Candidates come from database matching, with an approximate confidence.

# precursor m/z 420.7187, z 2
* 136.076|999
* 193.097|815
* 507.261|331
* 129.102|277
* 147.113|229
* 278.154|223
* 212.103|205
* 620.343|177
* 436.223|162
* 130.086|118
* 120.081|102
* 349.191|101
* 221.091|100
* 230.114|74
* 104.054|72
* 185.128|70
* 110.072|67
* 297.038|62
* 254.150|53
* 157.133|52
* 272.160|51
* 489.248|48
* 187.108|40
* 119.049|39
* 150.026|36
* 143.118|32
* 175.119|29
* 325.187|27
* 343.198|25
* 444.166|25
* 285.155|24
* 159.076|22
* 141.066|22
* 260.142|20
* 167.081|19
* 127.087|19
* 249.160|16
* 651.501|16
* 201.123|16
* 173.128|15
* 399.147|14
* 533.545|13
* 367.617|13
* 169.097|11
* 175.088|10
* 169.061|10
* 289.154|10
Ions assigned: 104.054 [imm(M)], 129.102 [y1-H2O], 130.086 [y1-NH3], 136.076 [imm(Y)], 141.066 [internal AS-H2O], 147.113 [y1], 157.133 [internal IA-CO], 159.076 [internal AS], 185.128 [internal IA], 193.097 [a2], 212.103 [internal ASA-H2O], 221.091 [b2], 230.114 [internal ASA], 254.150 [internal IAS-H2O], 260.142 [y2-H2O], 272.160 [internal IAS], 278.154 [y2], 343.198 [internal IASA], 349.191 [y3], 436.223 [y4], 489.248 [y5-H2O], 507.261 [y5], 620.343 [y6]
Best hit: GYIASAMK
Certainty: 99%
Next best: none
Formula: C37H61N9O11S; Calculated mass: 839.4211 Da; Precursor mass error: +2.0 ppm; Share of listed intensity explained: 86%; Bond coverage: 6 of 7; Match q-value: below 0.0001; Observed mass: 839.423 Da

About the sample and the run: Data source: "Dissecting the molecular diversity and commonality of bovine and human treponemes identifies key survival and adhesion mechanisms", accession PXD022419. enzyme=trypsin. Analysis was carried out on Q Exactive.